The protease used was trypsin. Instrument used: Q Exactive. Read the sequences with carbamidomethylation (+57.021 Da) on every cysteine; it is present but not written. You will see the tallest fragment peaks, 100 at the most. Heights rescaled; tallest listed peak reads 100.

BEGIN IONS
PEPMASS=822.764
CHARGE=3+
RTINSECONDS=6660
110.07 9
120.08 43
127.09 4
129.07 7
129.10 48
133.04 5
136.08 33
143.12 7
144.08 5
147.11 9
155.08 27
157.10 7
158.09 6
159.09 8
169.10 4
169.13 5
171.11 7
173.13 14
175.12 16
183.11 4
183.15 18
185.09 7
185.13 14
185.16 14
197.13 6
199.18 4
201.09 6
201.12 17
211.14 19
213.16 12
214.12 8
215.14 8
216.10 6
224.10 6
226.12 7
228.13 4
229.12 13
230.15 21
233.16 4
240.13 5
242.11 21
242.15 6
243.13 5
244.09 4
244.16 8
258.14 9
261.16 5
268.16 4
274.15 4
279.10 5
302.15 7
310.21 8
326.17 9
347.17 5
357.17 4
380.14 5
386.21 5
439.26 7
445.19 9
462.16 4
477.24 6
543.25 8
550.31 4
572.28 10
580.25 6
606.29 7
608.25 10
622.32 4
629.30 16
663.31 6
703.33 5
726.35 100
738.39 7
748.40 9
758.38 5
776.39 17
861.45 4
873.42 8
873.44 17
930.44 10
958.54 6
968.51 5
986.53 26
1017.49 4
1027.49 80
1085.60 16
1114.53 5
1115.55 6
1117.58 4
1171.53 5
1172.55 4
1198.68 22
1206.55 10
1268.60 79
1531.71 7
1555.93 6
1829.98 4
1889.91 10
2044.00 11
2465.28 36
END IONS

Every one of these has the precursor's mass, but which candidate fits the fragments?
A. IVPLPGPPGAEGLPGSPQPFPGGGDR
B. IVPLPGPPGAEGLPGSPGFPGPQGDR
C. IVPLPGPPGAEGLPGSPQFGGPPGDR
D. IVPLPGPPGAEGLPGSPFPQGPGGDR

The answer is B. Looking at matched b and y ions, we get 13 for A, 16 for B, 13 for C and 13 for D.

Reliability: secure, 99%
Interpreted peaks:
- y1, 175.12
- y3, 347.17
- y5, 572.28
- y6, 629.30
- y7, 726.35
- y8, 873.42
- y9, 930.44
- y10, 1027.49
- y11, 1114.53
- y13, 1268.60
- y20, 1889.91
- y22, 2044.00
- b2, 213.16
- b3, 310.21
- b12, 1085.60
- b13, 1198.68
- y1-NH3, 158.09
- a2, 185.16
- internal PGS-H2O, 224.10
- internal PGA, 226.12
- internal PGS, 242.11
- internal LPG, 268.16
- internal PGF, 302.15
- internal PGPPGA, 477.24
- internal PGSPGF, 543.25
- immonium F, 120.08